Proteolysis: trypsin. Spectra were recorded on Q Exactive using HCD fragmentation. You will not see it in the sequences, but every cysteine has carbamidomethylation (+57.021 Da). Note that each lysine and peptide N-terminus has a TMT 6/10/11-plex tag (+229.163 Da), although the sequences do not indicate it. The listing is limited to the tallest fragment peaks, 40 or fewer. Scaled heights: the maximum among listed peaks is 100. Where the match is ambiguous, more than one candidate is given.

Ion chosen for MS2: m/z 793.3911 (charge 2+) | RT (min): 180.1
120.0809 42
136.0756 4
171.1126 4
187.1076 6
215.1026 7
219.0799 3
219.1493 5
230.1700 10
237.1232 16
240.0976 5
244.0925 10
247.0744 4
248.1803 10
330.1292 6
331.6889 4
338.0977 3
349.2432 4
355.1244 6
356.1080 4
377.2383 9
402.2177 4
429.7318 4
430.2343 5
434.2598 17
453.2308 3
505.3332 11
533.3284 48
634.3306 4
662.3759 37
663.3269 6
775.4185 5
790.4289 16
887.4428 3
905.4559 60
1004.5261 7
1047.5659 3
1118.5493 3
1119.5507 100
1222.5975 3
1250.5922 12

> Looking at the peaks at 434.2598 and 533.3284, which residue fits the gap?
Measured gap 99.0686 versus residue mass 99.0684: a match to valine (V).

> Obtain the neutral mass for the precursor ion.
Evaluating 2 × (m/z − 1.00728) gives 1584.768 Da.

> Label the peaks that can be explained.
237.1232 [y2 +FA], 377.2383 [b1 +F], 434.2598 [b2 +G], 533.3284 [b3 +V], 662.3759 [b4 +E], 790.4289 [b5 +Q], 905.4559 [b6 +D], 1004.5261 [b7 +V], 1119.5507 [b8 +D], 1250.5922 [b9 +M], 887.4428 [b6-H2O], 349.2432 [a1], 505.3332 [a3], 1222.5975 [a9], 187.1076 [internal DV-CO], 215.1026 [internal DV], 219.0799 [internal DM-CO], 244.0925 [internal QD], 247.0744 [internal DM], 330.1292 [internal DVD], 120.0809 [Imm-F], 230.1700 [cleaved tag]

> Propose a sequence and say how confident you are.
FGVEQDVDMVFA (prob. 99%)

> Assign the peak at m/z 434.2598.
m/z 434.2598 is labelled b2, which refers to the first 2 residues (FG), charge 1+.

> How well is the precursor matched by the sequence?
Using the theoretical m/z of 793.3921, one obtains an error of -1.3 ppm.